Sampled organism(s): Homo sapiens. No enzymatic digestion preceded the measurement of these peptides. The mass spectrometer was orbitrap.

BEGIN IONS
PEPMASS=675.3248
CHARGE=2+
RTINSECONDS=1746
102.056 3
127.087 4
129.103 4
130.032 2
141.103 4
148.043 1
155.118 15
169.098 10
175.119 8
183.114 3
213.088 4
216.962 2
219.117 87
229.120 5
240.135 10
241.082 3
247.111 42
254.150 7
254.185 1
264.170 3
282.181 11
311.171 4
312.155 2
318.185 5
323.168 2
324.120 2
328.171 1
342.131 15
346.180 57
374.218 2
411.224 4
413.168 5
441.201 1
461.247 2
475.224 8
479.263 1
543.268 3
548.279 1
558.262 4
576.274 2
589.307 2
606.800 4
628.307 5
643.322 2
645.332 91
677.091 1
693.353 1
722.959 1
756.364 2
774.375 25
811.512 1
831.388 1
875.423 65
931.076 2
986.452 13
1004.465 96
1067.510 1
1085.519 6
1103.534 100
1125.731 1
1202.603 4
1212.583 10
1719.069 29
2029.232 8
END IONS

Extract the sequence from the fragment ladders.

The precursor has m/z 675.3248 and charge 2+, which gives a neutral mass of 1348.635 Da.

The y series is read from the C-terminus and starts from water plus a proton (19.018):
y1 175.119: +156.101 = R
y3 374.218: +199.099 = a gap, perhaps A + Q
y4 461.247: +87.029 = S
y5 548.279: +87.032 = S
y6 645.332: +97.053 = P
y7 774.375: +129.043 = E
y8 875.423: +101.048 = T
y9 1004.465: +129.042 = E
y10 1103.534: +99.069 = V
y11 1202.603: +99.069 = V
The whole peptide (MH+) lies 147.04 above the last y ion, matching M(+15.99)

b series, read from the N-terminus, beginning at a proton (1.007):
b2 247.111: +246.104 = a gap, perhaps M(+15.99) + V
b3 346.180: +99.069 = V
b4 475.224: +129.044 = E
b5 576.274: +101.050 = T

Result: M(ox)VVETEPSS(199.099 Da)R, incomplete where a mass is shown.

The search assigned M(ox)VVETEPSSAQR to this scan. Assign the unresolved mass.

Gap 199.099 -> AQ (199.096)
Its calculated mass is 1348.629 Da, and the precursor gives 1348.635.

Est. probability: 99%
Explained peaks:
102.056 Imm-E
175.119 y1
183.114 b2-CH4SO
219.117 a2
229.120 VE internal
247.111 b2
282.181 b3-CH4SO
318.185 a3
323.168 y6^2
328.171 b3-H2O
346.180 b3
374.218 y3
411.224 b4-CH4SO
461.247 y4
475.224 b4
543.268 y10-H2O^2
548.279 y5
558.262 b5-H2O
576.274 b5
628.307 y6-NH3
643.322 precursor-CH4SO^2
645.332 y6
756.364 y7-H2O
774.375 y7
875.423 y8
986.452 y9-H2O
1004.465 y9
1085.519 y10-H2O
1103.534 y10
1202.603 y11